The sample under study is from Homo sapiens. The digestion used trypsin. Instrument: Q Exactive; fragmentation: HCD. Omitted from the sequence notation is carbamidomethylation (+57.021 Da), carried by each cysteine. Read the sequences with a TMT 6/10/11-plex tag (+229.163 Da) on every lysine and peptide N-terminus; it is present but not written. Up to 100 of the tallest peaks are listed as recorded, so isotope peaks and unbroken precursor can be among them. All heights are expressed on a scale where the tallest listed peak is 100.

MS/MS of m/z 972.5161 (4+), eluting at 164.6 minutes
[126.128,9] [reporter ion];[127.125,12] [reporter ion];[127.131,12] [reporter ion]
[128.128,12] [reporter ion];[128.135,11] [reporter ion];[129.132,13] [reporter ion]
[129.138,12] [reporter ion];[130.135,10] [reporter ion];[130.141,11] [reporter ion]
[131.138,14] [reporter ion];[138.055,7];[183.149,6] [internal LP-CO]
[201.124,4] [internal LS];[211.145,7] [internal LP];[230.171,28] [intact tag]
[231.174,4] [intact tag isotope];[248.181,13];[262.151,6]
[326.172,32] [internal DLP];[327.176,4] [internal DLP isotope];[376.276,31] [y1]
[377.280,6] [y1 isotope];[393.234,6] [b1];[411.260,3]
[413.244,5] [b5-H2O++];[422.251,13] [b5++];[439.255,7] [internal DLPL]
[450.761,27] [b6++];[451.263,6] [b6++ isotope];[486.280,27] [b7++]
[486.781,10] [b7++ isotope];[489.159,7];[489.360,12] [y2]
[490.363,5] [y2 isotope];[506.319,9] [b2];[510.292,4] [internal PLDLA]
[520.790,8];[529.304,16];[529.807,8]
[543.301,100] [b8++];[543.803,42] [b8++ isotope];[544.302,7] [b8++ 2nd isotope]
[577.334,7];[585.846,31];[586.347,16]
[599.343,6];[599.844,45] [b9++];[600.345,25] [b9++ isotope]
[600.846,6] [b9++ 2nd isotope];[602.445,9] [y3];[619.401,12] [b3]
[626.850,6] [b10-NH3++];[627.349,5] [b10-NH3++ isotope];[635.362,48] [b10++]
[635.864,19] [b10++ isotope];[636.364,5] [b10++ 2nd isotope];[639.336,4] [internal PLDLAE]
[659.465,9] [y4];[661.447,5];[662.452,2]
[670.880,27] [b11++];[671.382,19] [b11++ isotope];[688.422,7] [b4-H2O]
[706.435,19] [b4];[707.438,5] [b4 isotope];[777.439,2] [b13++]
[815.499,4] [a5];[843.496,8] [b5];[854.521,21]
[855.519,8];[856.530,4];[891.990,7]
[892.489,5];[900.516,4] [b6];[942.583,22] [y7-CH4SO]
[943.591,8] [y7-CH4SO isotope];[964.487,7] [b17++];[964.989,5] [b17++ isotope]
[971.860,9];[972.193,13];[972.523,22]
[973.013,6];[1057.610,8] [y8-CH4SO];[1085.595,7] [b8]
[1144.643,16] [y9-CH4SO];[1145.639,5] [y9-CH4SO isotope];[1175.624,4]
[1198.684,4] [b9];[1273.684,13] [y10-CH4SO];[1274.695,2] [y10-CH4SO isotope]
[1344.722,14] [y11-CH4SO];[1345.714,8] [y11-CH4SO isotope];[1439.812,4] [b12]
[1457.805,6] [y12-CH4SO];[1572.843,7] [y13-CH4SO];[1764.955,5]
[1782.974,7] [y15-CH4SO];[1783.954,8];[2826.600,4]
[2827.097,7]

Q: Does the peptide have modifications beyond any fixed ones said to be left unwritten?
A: Yes. Modification entry: oxidation on M28.

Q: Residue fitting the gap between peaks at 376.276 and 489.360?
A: Difference 113.084, in line with leucine or isoleucine (L/I) (residue mass 113.084).

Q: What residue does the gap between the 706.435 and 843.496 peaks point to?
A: Delta = 137.061; match: histidine (H) (residue mass 137.059).

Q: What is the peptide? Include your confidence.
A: YLLSHGANIAAVNSDGDLPLDLAESDAM[Oxidation]EGLLK
Estimated confidence: 90%

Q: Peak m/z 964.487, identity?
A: m/z 964.487 is due to b17++, that is, the first 17 residues (YLLSHGANIAAVNSDGD), charge 2+.